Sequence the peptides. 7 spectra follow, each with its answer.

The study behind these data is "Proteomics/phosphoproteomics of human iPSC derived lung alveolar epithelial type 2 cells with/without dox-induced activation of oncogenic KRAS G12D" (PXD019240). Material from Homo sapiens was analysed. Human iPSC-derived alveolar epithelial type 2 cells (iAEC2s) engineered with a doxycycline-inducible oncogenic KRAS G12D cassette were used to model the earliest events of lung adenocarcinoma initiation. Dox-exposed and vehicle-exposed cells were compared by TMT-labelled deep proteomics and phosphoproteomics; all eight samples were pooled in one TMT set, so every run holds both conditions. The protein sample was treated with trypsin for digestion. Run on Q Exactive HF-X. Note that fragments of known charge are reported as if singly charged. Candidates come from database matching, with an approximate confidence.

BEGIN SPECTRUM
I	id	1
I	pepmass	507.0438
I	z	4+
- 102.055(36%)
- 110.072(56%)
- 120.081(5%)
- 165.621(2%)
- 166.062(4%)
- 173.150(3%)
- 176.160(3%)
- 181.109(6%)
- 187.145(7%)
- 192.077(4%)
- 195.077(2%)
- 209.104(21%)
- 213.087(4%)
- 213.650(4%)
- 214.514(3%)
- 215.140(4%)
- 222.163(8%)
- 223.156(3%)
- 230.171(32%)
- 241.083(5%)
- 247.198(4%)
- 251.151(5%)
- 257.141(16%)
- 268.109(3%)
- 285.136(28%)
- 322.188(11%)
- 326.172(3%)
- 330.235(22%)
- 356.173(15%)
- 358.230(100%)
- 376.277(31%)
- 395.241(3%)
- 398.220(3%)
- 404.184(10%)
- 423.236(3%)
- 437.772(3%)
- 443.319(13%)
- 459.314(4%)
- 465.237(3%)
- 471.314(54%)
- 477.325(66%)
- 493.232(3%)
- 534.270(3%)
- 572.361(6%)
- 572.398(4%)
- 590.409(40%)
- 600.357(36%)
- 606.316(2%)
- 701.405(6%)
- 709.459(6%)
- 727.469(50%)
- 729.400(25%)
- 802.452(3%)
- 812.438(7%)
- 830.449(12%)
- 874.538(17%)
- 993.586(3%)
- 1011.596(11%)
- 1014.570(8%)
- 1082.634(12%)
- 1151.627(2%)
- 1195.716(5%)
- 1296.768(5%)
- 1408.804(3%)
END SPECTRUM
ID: (tmt)-QIEETLAHFHLTK(tmt), confident
Mods: a TMT 6/10/11-plex tag on the N-terminus and a TMT 6/10/11-plex tag on K13 | Residues whose order the peaks leave open: none
What each peak is: 102.055 -> immonium E; 110.072 -> immonium H; 120.081 -> immonium F; 181.109 -> int AH-CO; 187.145 -> int TL-CO; 209.104 -> int AH; 215.140 -> int TL; 223.156 -> int HL-CO; 230.171 -> tag ion; 251.151 -> int HL; 257.141 -> int HF-CO; 285.136 -> int HF; 322.188 -> int LAH; 330.235 -> a(1)+; 356.173 -> int AHF; 358.230 -> b(1)+; 376.277 -> y(1)+; 398.220 -> int FHL; 423.236 -> int TLAH; 437.772 -> y(5)++; 443.319 -> a(2)+; 459.314 -> y(2)-H2O+; 471.314 -> b(2)+; 477.325 -> y(2)+; 493.232 -> int AHFH; 572.361 -> a(3)+; 572.398 -> y(3)-H2O+; 590.409 -> y(3)+; 600.357 -> b(3)+; 701.405 -> a(4)+; 709.459 -> y(4)-H2O+; 727.469 -> y(4)+; 729.400 -> b(4)+; 802.452 -> a(5)+; 812.438 -> b(5)-H2O+; 830.449 -> b(5)+; 874.538 -> y(5)+; 993.586 -> y(6)-H2O+; 1011.596 -> y(6)+; 1014.570 -> b(7)+; 1082.634 -> y(7)+; 1151.627 -> b(8)+; 1195.716 -> y(8)+; 1296.768 -> y(9)+

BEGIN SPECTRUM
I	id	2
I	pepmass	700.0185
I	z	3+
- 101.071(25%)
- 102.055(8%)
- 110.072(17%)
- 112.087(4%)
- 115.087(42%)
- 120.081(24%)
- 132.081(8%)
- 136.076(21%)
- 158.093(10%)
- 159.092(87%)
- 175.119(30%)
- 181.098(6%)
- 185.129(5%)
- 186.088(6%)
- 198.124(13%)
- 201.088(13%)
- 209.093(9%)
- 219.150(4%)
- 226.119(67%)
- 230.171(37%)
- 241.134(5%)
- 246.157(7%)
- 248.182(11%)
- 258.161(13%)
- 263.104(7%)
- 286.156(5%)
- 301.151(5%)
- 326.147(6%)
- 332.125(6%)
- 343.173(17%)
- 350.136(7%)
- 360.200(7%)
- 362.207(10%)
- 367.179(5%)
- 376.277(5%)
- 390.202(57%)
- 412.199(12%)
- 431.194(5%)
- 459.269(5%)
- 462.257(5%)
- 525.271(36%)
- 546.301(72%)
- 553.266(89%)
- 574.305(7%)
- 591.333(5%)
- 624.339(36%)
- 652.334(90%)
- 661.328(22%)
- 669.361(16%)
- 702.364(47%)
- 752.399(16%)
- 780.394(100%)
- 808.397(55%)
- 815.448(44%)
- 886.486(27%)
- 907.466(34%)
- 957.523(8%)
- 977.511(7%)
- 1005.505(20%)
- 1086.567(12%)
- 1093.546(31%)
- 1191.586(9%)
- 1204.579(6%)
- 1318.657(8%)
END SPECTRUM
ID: (tmt)-C(cam)YVQPQWVFDSVNAR, confident
Mods: a TMT 6/10/11-plex tag on the N-terminus and carbamidomethylation on C1 | Residues whose order the peaks leave open: P5-Q6
What each peak is: 101.071 -> immonium Q; 112.087 -> immonium R-NH3; 120.081 -> immonium F; 136.076 -> immonium Y; 158.093 -> y(1)-NH3+; 159.092 -> immonium W; 175.119 -> y(1)+; 186.088 -> int NA; 198.124 -> int QP-CO; 226.119 -> int QP; 230.171 -> tag ion; 246.157 -> y(2)+; 258.161 -> int WV-CO; 263.104 -> int FD; 286.156 -> int WV; 301.151 -> int SVN; 332.125 -> int FDS-H2O; 343.173 -> y(3)-NH3+; 350.136 -> int FDS; 360.200 -> y(3)+; 362.207 -> a(1)+; 390.202 -> b(1)+; 412.199 -> int PQW; 459.269 -> y(4)+; 525.271 -> a(2)+; 546.301 -> y(5)+; 553.266 -> b(2)+; 624.339 -> a(3)+; 652.334 -> b(3)+; 661.328 -> y(6)+; 752.399 -> a(4)+; 780.394 -> b(4)+; 808.397 -> y(7)+; 907.466 -> y(8)+; 977.511 -> a(6)+; 1005.505 -> b(6)+; 1093.546 -> y(9)+; 1191.586 -> b(7)+; 1204.579 -> y(10)-NH3+; 1318.657 -> y(11)+

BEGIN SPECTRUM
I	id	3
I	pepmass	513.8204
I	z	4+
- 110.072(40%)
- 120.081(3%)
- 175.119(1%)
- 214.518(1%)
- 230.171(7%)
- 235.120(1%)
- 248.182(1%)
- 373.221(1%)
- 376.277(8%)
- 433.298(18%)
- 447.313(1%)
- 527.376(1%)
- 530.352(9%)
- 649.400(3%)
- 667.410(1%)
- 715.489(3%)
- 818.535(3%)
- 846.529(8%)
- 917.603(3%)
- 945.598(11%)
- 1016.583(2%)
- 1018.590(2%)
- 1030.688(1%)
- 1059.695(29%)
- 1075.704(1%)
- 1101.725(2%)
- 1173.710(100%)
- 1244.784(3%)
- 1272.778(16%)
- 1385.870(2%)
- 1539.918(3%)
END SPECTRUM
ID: (tmt)-K(tmt)QMVIDVLHPGK(tmt), confident
Mods: a TMT 6/10/11-plex tag on the N-terminus, a TMT 6/10/11-plex tag on K1 and a TMT 6/10/11-plex tag on K12 | Residues whose order the peaks leave open: K1-Q2, I5-D6
What each peak is: 110.072 -> immonium H; 230.171 -> tag ion; 235.120 -> int HP; 376.277 -> y(1)+; 433.298 -> y(2)+; 530.352 -> y(3)+; 649.400 -> y(4)-H2O+; 667.410 -> y(4)+; 715.489 -> b(2)+; 818.535 -> a(3)+; 846.529 -> b(3)+; 917.603 -> a(4)+; 945.598 -> b(4)+; 1173.710 -> b(6)+; 1244.784 -> a(7)+; 1272.778 -> b(7)+; 1385.870 -> b(8)+

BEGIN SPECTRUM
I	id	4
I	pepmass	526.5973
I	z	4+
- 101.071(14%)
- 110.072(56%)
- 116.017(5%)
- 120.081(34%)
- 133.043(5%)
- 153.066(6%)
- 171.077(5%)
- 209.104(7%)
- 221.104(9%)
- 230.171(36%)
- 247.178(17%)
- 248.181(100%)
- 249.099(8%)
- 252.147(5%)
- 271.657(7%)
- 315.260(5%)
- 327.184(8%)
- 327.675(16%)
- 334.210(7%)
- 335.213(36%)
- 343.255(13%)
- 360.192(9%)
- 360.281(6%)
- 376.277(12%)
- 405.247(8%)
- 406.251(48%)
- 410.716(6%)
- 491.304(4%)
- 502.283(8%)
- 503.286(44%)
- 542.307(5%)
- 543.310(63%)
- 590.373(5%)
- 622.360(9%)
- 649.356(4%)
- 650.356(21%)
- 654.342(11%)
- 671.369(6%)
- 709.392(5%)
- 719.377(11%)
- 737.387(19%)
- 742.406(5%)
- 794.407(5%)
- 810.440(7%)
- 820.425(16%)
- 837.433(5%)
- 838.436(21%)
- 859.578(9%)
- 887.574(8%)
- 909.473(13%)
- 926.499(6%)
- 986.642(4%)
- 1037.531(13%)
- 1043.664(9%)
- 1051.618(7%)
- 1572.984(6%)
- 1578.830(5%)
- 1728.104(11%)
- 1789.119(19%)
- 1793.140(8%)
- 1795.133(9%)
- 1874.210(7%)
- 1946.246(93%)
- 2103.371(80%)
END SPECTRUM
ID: (tmt)-SK(tmt)GGVVGIK(tmt)VDK(tmt), fairly confident
Mods: a TMT 6/10/11-plex tag on the N-terminus, a TMT 6/10/11-plex tag on K2, a TMT 6/10/11-plex tag on K9 and a TMT 6/10/11-plex tag on K12 | Residues whose order the peaks leave open: S1-V5, I8-K9
What each peak is: 230.171 -> tag ion; 376.277 -> y(1)+; 491.304 -> y(2)+; 590.373 -> y(3)+; 859.578 -> a(5)+; 887.574 -> b(5)+; 986.642 -> b(6)+; 1043.664 -> b(7)+; 1728.104 -> b(11)+; 2103.371 -> p+

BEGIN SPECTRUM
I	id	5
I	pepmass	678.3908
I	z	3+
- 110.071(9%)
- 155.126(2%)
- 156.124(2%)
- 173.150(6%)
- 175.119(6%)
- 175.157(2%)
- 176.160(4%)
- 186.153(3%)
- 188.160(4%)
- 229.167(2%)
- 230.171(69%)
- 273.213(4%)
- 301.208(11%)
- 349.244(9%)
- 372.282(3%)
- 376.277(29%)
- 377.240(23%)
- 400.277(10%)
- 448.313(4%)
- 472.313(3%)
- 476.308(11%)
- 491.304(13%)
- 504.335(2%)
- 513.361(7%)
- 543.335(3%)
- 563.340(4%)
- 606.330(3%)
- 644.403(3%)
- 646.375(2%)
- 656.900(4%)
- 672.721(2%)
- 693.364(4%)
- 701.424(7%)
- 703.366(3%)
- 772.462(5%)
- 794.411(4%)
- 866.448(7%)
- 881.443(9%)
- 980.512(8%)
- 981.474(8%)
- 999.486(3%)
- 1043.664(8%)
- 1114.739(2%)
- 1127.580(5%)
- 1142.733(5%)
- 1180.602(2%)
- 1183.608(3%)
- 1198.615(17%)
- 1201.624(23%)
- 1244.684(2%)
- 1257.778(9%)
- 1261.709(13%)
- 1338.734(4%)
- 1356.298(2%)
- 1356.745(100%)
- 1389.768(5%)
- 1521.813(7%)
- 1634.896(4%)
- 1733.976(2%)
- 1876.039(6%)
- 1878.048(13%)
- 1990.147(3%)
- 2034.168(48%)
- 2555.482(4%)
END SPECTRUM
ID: (tmt)-AVIMGAPGSGK(tmt)GTVSSR, fairly confident
Mods: a TMT 6/10/11-plex tag on the N-terminus and a TMT 6/10/11-plex tag on K11 | Residues whose order the peaks leave open: P7-S16
What each peak is: 175.119 -> y(1)+; 230.171 -> tag ion; 273.213 -> a(1)+; 301.208 -> b(1)+; 372.282 -> a(2)+; 400.277 -> b(2)+; 513.361 -> b(3)+; 644.403 -> b(4)+; 672.721 -> p-NH3+++; 701.424 -> b(5)+; 772.462 -> b(6)+; 1244.684 -> y(11)-NH3+; 1261.709 -> y(11)+; 1389.768 -> y(13)+

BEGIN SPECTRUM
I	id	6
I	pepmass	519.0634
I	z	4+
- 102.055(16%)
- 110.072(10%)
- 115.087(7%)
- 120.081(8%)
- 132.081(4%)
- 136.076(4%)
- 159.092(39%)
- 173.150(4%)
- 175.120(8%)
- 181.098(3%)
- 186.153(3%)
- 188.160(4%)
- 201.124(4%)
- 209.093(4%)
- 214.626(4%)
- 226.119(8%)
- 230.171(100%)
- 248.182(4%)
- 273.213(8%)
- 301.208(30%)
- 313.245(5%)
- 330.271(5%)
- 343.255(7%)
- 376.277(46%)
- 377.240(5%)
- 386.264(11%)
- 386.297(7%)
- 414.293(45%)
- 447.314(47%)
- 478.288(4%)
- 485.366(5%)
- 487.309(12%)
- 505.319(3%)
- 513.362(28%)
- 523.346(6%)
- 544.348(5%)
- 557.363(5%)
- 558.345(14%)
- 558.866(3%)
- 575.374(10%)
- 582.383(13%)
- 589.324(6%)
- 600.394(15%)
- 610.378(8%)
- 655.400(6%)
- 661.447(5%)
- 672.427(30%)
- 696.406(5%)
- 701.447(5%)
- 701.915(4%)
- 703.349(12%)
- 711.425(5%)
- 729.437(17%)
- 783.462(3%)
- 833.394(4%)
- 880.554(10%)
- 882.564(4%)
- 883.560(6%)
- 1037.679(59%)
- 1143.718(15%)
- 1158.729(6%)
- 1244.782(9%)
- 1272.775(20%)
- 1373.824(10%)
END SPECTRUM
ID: (tmt)-ALVSEWK(tmt)EPQAK(tmt), confident
Mods: a TMT 6/10/11-plex tag on the N-terminus, a TMT 6/10/11-plex tag on K7 and a TMT 6/10/11-plex tag on K12 | Residues whose order the peaks leave open: none
What each peak is: 102.055 -> immonium E; 159.092 -> immonium W; 226.119 -> int PQ; 230.171 -> tag ion; 273.213 -> a(1)+; 301.208 -> b(1)+; 376.277 -> y(1)+; 386.297 -> a(2)+; 414.293 -> b(2)+; 447.314 -> y(2)+; 485.366 -> a(3)+; 487.309 -> int K(tmt)E; 513.362 -> b(3)+; 544.348 -> int WK(tmt); 557.363 -> y(3)-H2O+; 558.345 -> y(3)-NH3+; 575.374 -> y(3)+; 582.383 -> b(4)-H2O+; 600.394 -> b(4)+; 655.400 -> y(4)-NH3+; 672.427 -> y(4)+; 701.447 -> a(5)+; 711.425 -> b(5)-H2O+; 729.437 -> b(5)+; 783.462 -> y(5)-H2O+; 1158.729 -> y(6)+; 1244.782 -> a(7)+; 1272.775 -> b(7)+

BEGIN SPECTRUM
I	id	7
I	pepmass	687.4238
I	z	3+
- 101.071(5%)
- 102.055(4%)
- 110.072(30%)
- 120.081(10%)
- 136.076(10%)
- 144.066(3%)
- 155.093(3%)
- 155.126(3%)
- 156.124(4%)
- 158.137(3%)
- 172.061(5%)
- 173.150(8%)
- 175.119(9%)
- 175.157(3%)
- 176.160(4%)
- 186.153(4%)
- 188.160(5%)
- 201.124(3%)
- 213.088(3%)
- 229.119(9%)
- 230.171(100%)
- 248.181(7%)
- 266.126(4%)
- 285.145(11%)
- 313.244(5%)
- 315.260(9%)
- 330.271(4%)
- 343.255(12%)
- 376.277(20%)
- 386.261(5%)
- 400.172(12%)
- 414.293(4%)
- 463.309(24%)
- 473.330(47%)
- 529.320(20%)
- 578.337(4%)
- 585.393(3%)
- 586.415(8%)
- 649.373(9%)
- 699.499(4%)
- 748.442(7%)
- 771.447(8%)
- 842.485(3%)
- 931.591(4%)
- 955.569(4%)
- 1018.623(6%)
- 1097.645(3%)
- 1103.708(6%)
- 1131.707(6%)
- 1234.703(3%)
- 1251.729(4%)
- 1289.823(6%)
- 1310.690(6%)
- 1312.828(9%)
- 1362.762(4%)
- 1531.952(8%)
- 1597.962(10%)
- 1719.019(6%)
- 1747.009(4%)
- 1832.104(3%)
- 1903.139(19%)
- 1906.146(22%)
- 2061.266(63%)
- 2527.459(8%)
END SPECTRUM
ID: (tmt)-LADLEALK(tmt)VADSK(tmt), confident
Mods: a TMT 6/10/11-plex tag on the N-terminus, a TMT 6/10/11-plex tag on K8 and a TMT 6/10/11-plex tag on K13 | Residues whose order the peaks leave open: L4-E5
What each peak is: 102.055 -> immonium E; 230.171 -> tag ion; 315.260 -> a(1)+; 343.255 -> b(1)+; 376.277 -> y(1)+; 414.293 -> b(2)+; 463.309 -> y(2)+; 529.320 -> b(3)+; 578.337 -> y(3)+; 649.373 -> y(4)+; 748.442 -> y(5)+; 771.447 -> b(5)+; 842.485 -> b(6)+; 955.569 -> b(7)+; 1289.823 -> y(8)+; 1312.828 -> b(8)+; 1531.952 -> y(10)+; 1597.962 -> b(11)+